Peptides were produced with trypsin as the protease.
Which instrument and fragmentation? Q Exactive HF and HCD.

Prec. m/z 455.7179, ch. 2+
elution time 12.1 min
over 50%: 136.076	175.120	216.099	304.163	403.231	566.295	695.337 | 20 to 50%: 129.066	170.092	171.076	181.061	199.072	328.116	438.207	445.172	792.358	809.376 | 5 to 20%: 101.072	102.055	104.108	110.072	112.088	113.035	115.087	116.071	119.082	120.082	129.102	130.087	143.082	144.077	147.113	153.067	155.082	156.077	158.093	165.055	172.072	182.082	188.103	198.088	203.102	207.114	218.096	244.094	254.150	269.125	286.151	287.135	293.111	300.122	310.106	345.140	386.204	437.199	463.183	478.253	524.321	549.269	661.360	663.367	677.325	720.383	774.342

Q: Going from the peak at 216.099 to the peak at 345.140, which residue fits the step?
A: Gap 129.041: glutamate (E), residue mass 129.043.

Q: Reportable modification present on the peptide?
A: No modifications to list.

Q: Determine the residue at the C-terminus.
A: Arginine, i.e. R.

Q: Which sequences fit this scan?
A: TNEYVER - 99%

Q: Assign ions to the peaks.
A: y1 = 175.120, y5 = 695.337, y3 = 403.231, y4 = 566.295, immonium Y = 136.076, b2 = 216.099, y2 = 304.163, b2-NH3 = 199.072, y6 = 809.376, y6-NH3 = 792.358, b3-NH3 = 328.116, int(NE) = 244.094, y1-NH3 = 158.093, y5-H2O = 677.325, immonium E = 102.055, b3 = 345.140, y2-NH3 = 287.135, immonium R-NH3 = 112.088, a2 = 188.103, b2-H2O = 198.088, y4-NH3 = 549.269, int(EY) = 293.111, y3-NH3 = 386.204, y2-H2O = 286.151

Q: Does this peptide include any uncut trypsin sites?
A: Count: 0.

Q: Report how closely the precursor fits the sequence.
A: theoretical_mz=455.7169; error=+2.2 ppm.

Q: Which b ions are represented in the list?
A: b2 and b3.

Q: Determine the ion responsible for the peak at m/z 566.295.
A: What appears at m/z 566.295 is y4, namely the last 4 residues (YVER), charge 1+.